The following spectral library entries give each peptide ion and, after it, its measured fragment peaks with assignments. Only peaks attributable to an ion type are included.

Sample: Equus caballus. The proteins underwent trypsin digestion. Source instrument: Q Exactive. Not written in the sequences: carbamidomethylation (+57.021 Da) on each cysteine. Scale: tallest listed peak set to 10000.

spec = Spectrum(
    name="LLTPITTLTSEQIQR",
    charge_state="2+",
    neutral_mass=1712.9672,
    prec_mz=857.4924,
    mz=[101.071,102.055,175.119,199.181,227.176,294.182,312.192,328.223,544.320,760.395,861.443,974.528,1075.575,1176.622,1289.699,1386.761],
    intensity=[3405,1780,6803,7726,7173,3609,4064,1839,1759,3863,7550,3957,5474,10000,2131,6394],
    ion=["immonium Q","immonium E","y1","a2","b2","internal LTP-H2O","internal LTP","b3","y4","y6","y7","y8","y9","y10","y11","y12"]
)
Posterior probability: 0.99